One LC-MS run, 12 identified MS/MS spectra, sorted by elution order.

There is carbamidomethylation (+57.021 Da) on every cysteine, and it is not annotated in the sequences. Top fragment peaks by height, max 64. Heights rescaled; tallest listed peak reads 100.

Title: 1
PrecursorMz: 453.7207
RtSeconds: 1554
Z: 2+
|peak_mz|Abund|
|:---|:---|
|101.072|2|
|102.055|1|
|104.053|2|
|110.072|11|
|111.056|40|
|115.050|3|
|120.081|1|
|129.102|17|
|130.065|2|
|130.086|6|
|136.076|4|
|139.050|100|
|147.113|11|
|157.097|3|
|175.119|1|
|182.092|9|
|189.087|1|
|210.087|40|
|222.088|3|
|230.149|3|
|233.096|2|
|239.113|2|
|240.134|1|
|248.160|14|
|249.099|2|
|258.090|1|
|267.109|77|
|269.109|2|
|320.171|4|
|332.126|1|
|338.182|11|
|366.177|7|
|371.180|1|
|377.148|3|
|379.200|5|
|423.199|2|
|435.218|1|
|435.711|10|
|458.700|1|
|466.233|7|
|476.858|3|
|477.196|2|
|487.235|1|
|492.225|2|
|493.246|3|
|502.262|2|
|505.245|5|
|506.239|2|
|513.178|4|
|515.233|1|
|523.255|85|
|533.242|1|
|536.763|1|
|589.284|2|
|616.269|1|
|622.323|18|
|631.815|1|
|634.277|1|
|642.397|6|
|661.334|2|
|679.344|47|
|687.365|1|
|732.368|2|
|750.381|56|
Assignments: 139.050 b_2-H2O, 523.255 y_5, 267.109 b_4-H2O, 750.381 y_8, 679.344 y_7, 210.087 b_3-H2O, 622.323 y_6, 129.102 y_1-H2O, 248.160 y_2, 147.113 y_1, 366.177 b_5-H2O, 466.233 y_4, 130.086 y_1-NH3, 379.200 y_3, 505.245 y_5-H2O, 377.148 int GSMT, 157.097 int GV, 230.149 y_2-H2O, 732.368 y_8-H2O, 104.053 Imm-M, 661.334 y_7-H2O, 233.096 int MT, 423.199 b_6-H2O
Best hit: (+42.01)-GGAGVGSMTK, probability 99%
Modifications: acetylation on the N-terminus
Calculated monoisotopic mass: 905.4277 Da
Precursor error: -0.9 ppm
Backbone bonds with an ion: 8 of 9

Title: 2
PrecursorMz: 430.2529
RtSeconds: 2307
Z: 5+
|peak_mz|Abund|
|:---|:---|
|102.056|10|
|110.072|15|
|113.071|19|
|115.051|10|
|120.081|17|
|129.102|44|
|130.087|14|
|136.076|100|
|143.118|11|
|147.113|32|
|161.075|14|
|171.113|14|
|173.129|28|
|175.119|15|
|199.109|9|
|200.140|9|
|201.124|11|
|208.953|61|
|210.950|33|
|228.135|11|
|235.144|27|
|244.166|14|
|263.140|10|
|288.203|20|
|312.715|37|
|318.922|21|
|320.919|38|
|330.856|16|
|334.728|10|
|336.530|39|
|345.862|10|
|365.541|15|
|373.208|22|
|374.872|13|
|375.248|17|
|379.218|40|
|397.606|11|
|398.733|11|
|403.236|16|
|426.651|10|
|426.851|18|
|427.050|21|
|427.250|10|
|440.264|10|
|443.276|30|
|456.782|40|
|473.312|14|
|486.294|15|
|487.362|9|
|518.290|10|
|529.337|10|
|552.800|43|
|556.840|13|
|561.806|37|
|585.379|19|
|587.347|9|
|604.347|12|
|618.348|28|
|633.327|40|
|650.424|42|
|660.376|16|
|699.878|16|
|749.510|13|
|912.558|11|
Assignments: 136.076 Imm-Y, 129.102 y_1-H2O, 552.800 b_9-H2O(2+), 650.424 y_5, 456.782 y_7(2+), 561.806 b_9(2+), 147.113 y_1, 618.348 b_10(2+), 427.050 parent-NH3(5+) iso1, 426.851 parent-NH3(5+), 375.248 y_6(2+), 699.878 b_11(2+), 130.087 y_1-NH3, 374.872 b_9(3+), 556.840 y_9(2+), 912.558 y_7, 345.862 b_8(3+), 102.056 Imm-E, 518.290 b_8(2+), 427.250 parent-NH3(5+) iso2, 426.651 parent-H2O(5+), 487.362 y_4
Best hit: KRSRKESYSIYVYKVLK, probability 90%
Modifications: none
Calculated monoisotopic mass: 2146.2263 Da
Precursor error: +0.9 ppm
Backbone bonds with an ion: 7 of 16

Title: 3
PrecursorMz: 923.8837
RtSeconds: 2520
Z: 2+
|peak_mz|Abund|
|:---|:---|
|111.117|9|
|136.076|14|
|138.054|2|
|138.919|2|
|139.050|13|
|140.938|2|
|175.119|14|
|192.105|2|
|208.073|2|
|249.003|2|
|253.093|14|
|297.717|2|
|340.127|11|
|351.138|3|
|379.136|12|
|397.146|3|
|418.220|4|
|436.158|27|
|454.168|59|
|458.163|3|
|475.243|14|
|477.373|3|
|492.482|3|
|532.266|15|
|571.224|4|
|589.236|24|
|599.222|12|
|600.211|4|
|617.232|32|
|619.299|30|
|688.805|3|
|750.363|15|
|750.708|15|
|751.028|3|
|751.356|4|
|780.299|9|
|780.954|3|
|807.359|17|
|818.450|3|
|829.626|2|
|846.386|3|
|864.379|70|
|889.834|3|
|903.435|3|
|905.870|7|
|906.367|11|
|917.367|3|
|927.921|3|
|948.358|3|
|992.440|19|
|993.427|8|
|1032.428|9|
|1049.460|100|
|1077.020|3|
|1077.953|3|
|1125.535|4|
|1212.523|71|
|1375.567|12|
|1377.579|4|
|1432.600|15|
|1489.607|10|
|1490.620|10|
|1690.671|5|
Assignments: 1049.460 y_11, 1212.523 y_12, 864.379 y_9, 454.168 b_7-H2O, 617.232 b_8-H2O, 619.299 y_6, 992.440 y_10, 807.359 y_8, 1432.600 y_14, 532.266 y_5, 136.076 Imm-Y, 175.119 y_1, 253.093 b_4-H2O, 475.243 y_4, 139.050 b_2-H2O, 340.127 b_5-H2O, 1032.428 y_11-NH3, 780.299 b_9-H2O, 418.220 y_3, 397.146 b_6-H2O
Best hit: (+42.01)-GGGGSGGYYGQGGMSGGGWR, probability 99%
Modifications: acetylation on the N-terminus
Calculated monoisotopic mass: 1845.7489 Da
Precursor error: +2.1 ppm
Backbone bonds with an ion: 11 of 19

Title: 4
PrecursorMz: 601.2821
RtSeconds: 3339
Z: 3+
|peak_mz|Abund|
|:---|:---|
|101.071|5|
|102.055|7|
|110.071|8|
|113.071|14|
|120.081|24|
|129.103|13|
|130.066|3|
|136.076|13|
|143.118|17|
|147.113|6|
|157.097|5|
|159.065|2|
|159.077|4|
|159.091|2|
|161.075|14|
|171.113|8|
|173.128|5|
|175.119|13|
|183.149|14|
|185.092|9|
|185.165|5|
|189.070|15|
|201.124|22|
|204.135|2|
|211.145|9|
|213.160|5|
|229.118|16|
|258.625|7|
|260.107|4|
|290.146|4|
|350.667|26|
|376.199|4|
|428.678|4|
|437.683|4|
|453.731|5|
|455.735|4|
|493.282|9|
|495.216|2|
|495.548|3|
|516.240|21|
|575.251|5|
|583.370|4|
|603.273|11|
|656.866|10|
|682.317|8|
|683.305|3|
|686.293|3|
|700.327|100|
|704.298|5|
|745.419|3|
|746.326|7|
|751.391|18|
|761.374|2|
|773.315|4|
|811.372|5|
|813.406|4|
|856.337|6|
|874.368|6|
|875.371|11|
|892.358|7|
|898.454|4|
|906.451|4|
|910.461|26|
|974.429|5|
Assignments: 700.327 y_6, 350.667 y_6(2+), 910.461 y_8, 201.124 int SL, 516.240 y_4, 189.070 b_2, 183.149 int PL-CO, 161.075 a_2, 175.119 y_1, 603.273 y_5, 211.145 int PL, 185.092 int PS, 682.317 y_6-H2O, 258.625 y_4(2+), 102.055 Imm-E, 874.368 b_9-H2O, 157.097 int PS-CO, 173.128 int SL-CO, 575.251 b_6, 704.298 b_7, 813.406 y_7, 290.146 y_2, 455.735 y_8(2+), 773.315 b_8-H2O, 260.107 b_3, 683.305 y_6-NH3
Best hit: GMADSLESTPLPSPEDR, probability 99%
Modifications: none
Calculated monoisotopic mass: 1800.8200 Da
Precursor error: +2.5 ppm
Backbone bonds with an ion: 11 of 16

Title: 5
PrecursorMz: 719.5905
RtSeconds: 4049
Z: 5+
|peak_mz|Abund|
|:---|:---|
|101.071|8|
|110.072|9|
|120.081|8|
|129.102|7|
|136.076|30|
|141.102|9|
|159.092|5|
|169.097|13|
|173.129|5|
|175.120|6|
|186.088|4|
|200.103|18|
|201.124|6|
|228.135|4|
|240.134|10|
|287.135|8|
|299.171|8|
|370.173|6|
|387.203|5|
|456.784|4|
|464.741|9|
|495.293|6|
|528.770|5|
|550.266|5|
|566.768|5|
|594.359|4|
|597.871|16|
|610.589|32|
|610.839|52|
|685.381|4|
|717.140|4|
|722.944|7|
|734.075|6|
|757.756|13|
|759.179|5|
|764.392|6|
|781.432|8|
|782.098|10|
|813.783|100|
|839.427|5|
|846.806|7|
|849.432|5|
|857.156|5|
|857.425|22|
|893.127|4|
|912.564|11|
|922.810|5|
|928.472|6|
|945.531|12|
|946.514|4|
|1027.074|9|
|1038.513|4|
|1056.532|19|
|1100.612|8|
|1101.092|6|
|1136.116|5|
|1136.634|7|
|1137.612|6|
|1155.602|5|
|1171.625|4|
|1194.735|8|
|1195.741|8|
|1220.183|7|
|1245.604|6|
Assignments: 813.783 y_22(3+), 136.076 Imm-Y, 857.425 b_10, 1056.532 b_12, 200.103 int AQ, 597.871 y_11(2+), 169.097 int PA, 757.756 y_20(3+), 945.531 y_17(2+), 912.564 y_8, 240.134 int PAA, 110.072 Imm-H, 1027.074 y_18(2+), 141.102 int PA-CO, 781.432 y_21(3+), 120.081 Imm-F, 299.171 int VAQ, 1195.741 y_11 iso1, 287.135 b_4, 1194.735 y_11, 101.071 Imm-Q, 1100.612 y_19(2+), 1220.183 y_22(2+), 722.944 y_13(2+), 846.806 y_23(3+), 175.120 y_1, 928.472 b_11, 495.293 int PVVAQ, 370.173 b_5-H2O, 734.075 y_19(3+), 1155.602 b_13, 387.203 int PAAF, 1136.116 y_20(2+), 550.266 int PAAFY, 839.427 b_10-H2O, 456.784 y_8(2+), 186.088 b_3, 1038.513 b_12-H2O, 228.135 int QV, 594.359 int PVVAQV
Best hit: GGATTSSPVVAQVPAAFYMQSVHLPGKPQTLAVKR, probability 90%
Modifications: none
Calculated monoisotopic mass: 3592.9188 Da
Precursor error: -0.7 ppm
Backbone bonds with an ion: 15 of 34

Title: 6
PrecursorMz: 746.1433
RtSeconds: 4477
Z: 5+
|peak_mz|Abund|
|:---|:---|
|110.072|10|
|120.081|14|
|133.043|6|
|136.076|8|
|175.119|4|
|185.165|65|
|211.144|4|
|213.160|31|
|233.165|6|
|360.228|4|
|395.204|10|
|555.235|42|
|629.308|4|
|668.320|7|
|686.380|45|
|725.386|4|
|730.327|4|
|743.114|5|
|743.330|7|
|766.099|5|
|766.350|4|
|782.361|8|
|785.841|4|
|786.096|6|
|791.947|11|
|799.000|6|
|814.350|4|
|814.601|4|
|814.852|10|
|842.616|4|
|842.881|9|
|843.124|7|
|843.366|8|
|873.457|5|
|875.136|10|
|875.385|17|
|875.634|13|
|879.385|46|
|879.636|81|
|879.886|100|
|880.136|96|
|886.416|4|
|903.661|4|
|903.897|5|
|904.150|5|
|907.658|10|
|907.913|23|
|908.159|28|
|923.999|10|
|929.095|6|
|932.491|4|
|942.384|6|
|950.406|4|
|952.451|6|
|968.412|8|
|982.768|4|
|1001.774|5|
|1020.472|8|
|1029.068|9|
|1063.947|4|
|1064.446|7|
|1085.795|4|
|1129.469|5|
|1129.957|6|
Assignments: 185.165 a_2, 555.235 y_4, 213.160 b_2, 120.081 Imm-F, 395.204 y_3, 110.072 Imm-H, 1020.472 b_25(3+), 782.361 y_6, 968.412 y_23(3+), 136.076 Imm-Y, 668.320 y_5, 1064.446 y_17(2+) iso1, 133.043 Imm-C(cam), 799.000 y_19(3+), 929.095 b_23(3+), 942.384 y_7, 1129.469 y_18(2+), 1063.947 y_17(2+), 360.228 b_3, 175.119 y_1
Best hit: VLFLDHVMYTIHMGCHGYRDPLECNICGYR, probability 90%
Modifications: only the fixed ones
Calculated monoisotopic mass: 3725.6822 Da
Precursor error: -0.6 ppm
Backbone bonds with an ion: 12 of 29

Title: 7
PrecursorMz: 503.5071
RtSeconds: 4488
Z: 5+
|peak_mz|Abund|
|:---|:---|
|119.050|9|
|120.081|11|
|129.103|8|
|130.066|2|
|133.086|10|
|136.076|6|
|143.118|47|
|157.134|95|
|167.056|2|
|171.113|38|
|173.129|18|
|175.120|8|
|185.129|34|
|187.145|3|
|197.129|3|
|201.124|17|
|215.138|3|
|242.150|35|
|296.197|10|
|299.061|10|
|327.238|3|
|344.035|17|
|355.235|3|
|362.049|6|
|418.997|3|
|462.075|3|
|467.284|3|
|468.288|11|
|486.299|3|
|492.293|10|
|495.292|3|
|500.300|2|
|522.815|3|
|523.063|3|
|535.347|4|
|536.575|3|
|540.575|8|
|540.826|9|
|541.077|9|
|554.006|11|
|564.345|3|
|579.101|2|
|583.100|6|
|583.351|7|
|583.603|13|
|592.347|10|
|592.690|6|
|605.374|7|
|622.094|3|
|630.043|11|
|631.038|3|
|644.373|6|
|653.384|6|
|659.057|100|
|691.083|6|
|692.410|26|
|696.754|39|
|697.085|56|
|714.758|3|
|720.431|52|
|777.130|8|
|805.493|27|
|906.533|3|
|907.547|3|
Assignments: 659.057 y_17(3+), 157.134 a_2, 697.085 y_18(3+) iso1, 720.431 y_19(3+), 143.118 int LG-CO, 696.754 y_18(3+), 171.113 int LG, 242.150 b_3, 185.129 b_2, 173.129 int IS-CO, 201.124 int IS, 630.043 y_16(3+), 554.006 y_14(3+), 592.347 y_15(3+), 175.120 y_1, 777.130 y_21(3+), 535.347 y_9(2+), 327.238 a_4, 215.138 y_5(3+), 355.235 b_4
Best hit: ALGLAISLDRPHTVLTVIQAIRR, probability 99%
Modifications: none
Calculated monoisotopic mass: 2512.4966 Da
Precursor error: +1.0 ppm
Backbone bonds with an ion: 11 of 22

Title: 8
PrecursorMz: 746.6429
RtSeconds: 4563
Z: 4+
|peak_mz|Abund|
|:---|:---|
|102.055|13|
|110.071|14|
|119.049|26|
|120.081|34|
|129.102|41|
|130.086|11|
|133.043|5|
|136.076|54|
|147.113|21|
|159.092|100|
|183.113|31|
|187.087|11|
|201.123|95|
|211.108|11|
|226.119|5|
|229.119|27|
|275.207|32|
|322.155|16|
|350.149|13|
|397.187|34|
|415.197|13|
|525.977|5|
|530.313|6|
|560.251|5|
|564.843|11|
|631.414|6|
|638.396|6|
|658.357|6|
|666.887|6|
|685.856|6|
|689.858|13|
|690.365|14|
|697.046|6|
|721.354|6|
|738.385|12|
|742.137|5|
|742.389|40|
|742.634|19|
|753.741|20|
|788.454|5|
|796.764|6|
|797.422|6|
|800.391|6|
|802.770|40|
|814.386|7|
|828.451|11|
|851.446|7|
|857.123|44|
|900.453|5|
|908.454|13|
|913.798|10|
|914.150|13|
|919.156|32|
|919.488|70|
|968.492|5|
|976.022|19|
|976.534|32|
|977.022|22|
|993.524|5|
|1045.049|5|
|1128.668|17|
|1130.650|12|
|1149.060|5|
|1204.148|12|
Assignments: 159.092 Imm-W, 201.123 a_2, 919.488 y_22(3+) iso1, 136.076 Imm-Y, 857.123 y_21(3+), 129.102 y_1-H2O, 802.770 y_20(3+), 742.389 parent-NH3(4+), 120.081 Imm-F, 397.187 b_3-H2O, 976.534 y_16(2+), 919.156 y_22(3+), 275.207 y_2, 229.119 b_2, 147.113 y_1, 753.741 y_19(3+), 742.634 parent-NH3(4+) iso1, 1128.668 y_9, 322.155 int WY-CO, 110.071 Imm-H, 350.149 int WY, 102.055 a_1, 415.197 b_3, 564.843 y_9(2+), 130.086 y_1-NH3, 211.108 b_2-H2O, 666.887 y_11(2+), 697.046 y_17(3+), 631.414 y_5, 742.137 parent-H2O(4+), 560.251 b_4-H2O
Best hit: EVWYFGLHYVDNKGFPTWLKLDKK, probability 90%
Modifications: none
Calculated monoisotopic mass: 2982.5432 Da
Precursor error: -0.2 ppm
Backbone bonds with an ion: 11 of 23

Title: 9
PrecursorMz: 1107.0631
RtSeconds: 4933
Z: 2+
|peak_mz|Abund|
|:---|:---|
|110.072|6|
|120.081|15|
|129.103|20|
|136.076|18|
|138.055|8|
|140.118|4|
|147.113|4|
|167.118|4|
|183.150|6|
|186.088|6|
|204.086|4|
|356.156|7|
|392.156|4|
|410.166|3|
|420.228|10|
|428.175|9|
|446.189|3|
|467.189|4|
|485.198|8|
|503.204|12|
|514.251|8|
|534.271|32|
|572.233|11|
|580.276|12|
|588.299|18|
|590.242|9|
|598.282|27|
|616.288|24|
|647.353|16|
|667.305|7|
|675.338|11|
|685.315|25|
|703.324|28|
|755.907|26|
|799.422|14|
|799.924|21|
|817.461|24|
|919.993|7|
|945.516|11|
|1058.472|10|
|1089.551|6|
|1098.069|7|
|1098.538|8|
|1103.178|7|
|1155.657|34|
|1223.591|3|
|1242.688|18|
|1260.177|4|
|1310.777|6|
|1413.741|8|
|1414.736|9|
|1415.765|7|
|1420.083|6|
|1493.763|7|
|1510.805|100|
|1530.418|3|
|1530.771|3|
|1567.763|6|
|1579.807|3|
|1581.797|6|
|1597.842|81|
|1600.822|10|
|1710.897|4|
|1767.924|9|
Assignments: 1510.805 y_14, 1597.842 y_15, 1155.657 y_10, 534.271 y_4, 703.324 b_8, 598.282 b_7-H2O, 755.907 y_14(2+), 685.315 b_8-H2O, 817.461 y_7, 616.288 b_7, 799.924 y_15(2+) iso1, 129.103 y_1-H2O, 588.299 a_7, 1242.688 y_11, 647.353 y_5, 799.422 y_15(2+), 503.204 b_6, 945.516 y_8, 420.228 y_3, 1058.472 b_12, 428.175 b_5-H2O, 1414.736 y_13 iso1, 1767.924 y_17, 1413.741 y_13, 485.198 b_6-H2O, 1098.538 parent-NH3(2+), 1493.763 y_14-NH3, 919.993 y_18(2+), 356.156 int SPGN, 1098.069 parent-H2O(2+), 186.088 int QG, 147.113 y_1, 1579.807 y_15-H2O, 446.189 b_5
Best hit: GTSEAGISPGNSPLQGLINCLK, probability 99%
Modifications: only the fixed ones
Calculated monoisotopic mass: 2212.1158 Da
Precursor error: -1.9 ppm
Backbone bonds with an ion: 14 of 21

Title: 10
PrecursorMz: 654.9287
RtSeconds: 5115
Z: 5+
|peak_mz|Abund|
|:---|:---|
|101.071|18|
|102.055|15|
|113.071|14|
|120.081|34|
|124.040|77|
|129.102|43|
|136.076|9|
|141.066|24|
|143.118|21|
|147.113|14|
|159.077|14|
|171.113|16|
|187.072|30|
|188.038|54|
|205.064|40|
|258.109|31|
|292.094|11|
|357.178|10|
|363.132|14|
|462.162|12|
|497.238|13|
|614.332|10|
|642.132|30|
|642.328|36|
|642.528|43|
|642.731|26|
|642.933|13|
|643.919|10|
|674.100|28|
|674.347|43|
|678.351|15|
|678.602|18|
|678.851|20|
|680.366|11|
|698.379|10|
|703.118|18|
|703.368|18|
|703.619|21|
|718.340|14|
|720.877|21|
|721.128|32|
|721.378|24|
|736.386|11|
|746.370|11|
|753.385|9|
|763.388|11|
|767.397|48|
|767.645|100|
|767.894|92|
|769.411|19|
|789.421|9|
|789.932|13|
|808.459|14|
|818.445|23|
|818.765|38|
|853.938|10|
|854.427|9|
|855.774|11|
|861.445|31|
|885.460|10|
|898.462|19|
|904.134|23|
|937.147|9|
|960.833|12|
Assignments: 129.102 y_1-H2O, 642.528 parent-CH4SO(5+) iso2, 205.064 b_2, 642.328 parent-CH4SO(5+) iso1, 120.081 Imm-F, 861.445 y_21(3+), 642.132 parent-CH4SO(5+), 642.731 parent-CH4SO(5+) iso3, 141.066 b_2-CH4SO, 904.134 y_22(3+), 818.445 y_20(3+), 769.411 y_19(3+), 101.071 Imm-Q, 102.055 Imm-E, 147.113 y_1, 808.459 y_6, 497.238 b_6-CH4SO, 462.162 b_5, 960.833 y_24(3+), 736.386 y_18(3+), 680.366 y_5, 136.076 Imm-Y, 789.421 y_13(2+), 937.147 y_23(3+)
Best hit: GM(+15.99)GEAVQEFVDKEEKDAIEELVKYQLEK, probability 90%
Modifications: oxidation on M2
Calculated monoisotopic mass: 3269.6013 Da
Precursor error: +1.8 ppm
Backbone bonds with an ion: 12 of 27

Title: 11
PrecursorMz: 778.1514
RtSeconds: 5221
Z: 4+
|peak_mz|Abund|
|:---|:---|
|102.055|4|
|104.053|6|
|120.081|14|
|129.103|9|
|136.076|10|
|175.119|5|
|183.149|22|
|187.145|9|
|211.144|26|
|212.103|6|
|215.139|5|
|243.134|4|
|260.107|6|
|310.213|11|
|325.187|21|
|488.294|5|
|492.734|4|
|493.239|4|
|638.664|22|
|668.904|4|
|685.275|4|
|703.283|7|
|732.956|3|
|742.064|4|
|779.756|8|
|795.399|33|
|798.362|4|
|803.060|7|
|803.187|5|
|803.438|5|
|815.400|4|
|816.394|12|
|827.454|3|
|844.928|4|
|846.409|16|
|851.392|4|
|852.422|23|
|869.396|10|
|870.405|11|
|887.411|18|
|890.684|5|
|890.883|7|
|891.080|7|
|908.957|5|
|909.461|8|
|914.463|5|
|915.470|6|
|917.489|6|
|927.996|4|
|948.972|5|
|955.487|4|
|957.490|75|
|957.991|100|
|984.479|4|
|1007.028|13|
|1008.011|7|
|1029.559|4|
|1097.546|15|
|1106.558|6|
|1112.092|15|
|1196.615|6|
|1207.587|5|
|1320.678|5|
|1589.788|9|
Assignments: 957.991 y_18(2+) iso1, 957.490 y_18(2+), 795.399 y_15(2+), 211.144 int PI, 852.422 y_16(2+), 183.149 int PI-CO, 638.664 y_18(3+), 325.187 int PLN, 887.411 b_9, 846.409 y_8, 1112.092 y_21(2+), 1097.546 b_11, 120.081 Imm-F, 1007.028 y_19(2+), 310.213 int PIV, 870.405 b_9-H2O iso1, 869.396 b_9-H2O, 1589.788 y_15, 187.145 int LT-CO, 909.461 y_17(2+) iso1, 703.283 b_7, 212.103 b_3-H2O, 1106.558 y_10, 1196.615 b_12, 215.139 int LT, 908.957 y_17(2+), 488.294 y_4, 175.119 y_1, 948.972 y_18-NH3(2+), 1320.678 y_12, 798.362 b_8-H2O, 685.275 b_7-H2O, 102.055 Imm-E
Best hit: GTAETDQLAPIVPLNPGDLTFLGGEDGQKR, probability 90%
Modifications: none
Calculated monoisotopic mass: 3108.5728 Da
Precursor error: +1.2 ppm
Backbone bonds with an ion: 12 of 29

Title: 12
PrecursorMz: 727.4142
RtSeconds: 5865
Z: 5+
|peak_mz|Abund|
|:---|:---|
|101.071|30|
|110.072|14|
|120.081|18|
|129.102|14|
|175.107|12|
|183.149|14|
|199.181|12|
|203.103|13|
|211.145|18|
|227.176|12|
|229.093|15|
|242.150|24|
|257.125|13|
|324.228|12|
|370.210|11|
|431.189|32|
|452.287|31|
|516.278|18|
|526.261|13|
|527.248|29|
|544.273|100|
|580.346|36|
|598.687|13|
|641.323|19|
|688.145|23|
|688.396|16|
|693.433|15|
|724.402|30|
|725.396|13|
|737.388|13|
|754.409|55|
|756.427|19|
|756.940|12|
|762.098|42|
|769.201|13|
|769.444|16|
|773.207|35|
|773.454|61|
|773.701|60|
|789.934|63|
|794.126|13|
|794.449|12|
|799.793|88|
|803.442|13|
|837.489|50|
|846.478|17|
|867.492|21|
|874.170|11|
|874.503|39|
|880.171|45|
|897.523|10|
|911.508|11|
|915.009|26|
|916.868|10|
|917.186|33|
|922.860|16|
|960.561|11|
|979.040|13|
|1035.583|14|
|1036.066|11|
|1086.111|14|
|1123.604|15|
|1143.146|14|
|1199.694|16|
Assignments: 544.273 b_5, 799.793 y_21(3+), 789.934 y_14(2+), 754.409 b_7, 837.489 y_22(3+), 880.171 y_23(3+), 762.098 y_20(3+), 580.346 int PLLQQ, 431.189 b_4, 452.287 int PLLQ, 724.402 y_19(3+), 101.071 Imm-Q, 527.248 b_5-NH3, 915.009 y_16(2+), 242.150 int LQ, 867.492 b_8, 641.323 b_6, 211.145 int IP, 516.278 a_5, 846.478 y_15(2+), 922.860 y_24(3+), 693.433 int PLLQQI, 229.093 int NN, 1123.604 b_10, 110.072 Imm-H, 1086.111 y_19(2+), 129.102 y_1-H2O, 183.149 int IP-CO, 1035.583 y_18(2+), 737.388 b_7-NH3, 203.103 b_2, 803.442 y_7, 257.125 int QQ, 526.261 b_5-H2O, 979.040 y_17(2+), 227.176 int LL, 199.181 int LL-CO, 175.107 a_2, 324.228 int IPL, 370.210 int LQQ, 960.561 y_25(3+)
Best hit: TTNNIPLLQQILLTLQHLPLTVDHLKQNNTAK, probability 99%
Modifications: none
Calculated monoisotopic mass: 3632.0414 Da
Precursor error: -1.9 ppm
Backbone bonds with an ion: 17 of 31

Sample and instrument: The sample derives from Homo sapiens. This is a methods study that refines preparation of the anti-K-GG (di-glycine remnant) antibody for routine enrichment and quantification of ubiquitination sites. Triple-SILAC Jurkat cells were left untreated or treated with the proteasome inhibitor MG132 or the deubiquitinase inhibitor PR-619, K-GG enriched and fractionated by basic reversed-phase chromatography. Separate runs titrate the protein input amount and the amount of crosslinked antibody. Conditions of this sample: extract: K-GG peptide immunoprecipitation; treatment: none. The proteins were cleaved with trypsin. Precursors were fragmented using HCD.